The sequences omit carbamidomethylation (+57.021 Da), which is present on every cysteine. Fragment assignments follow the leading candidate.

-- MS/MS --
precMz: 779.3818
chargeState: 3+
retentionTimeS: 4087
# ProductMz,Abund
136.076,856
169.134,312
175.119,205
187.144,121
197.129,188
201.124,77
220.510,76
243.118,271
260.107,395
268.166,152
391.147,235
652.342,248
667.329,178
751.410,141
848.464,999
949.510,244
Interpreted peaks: y(1) 175.119, y(6) 652.342, y(7) 751.410, y(8) 848.464, y(9) 949.510, b(2) 260.107, b(3) 391.147, int(PV-CO) 169.134, int(PV) 197.129, int(PVA) 268.166, Y immonium 136.076
Sequence: VCMVYDLYETLTPVATAYAR - 0.90
Modified residues: only the fixed ones
Molecular formula: C105H162N24O32S2
Monoisotopic mass: 2335.1228 Da
Precursor mass error: +0.3 ppm
Share of listed intensity explained: 85%
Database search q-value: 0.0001
Precursor neutral mass: 2335.124 Da
Stretches of unproven order: V1-C2, V4-L11, A15-A19

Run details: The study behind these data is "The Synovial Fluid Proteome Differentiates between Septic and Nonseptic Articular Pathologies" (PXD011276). Derived from Equus caballus. Recorded for this sample: material: synovial fluid; health: healthy; collection: post mortem, abattoir; extract: ProteoMiner low-abundance protein enrichment, on-bead tryptic digest. Enzyme: trypsin. Measurements were performed with Q Exactive as the instrument.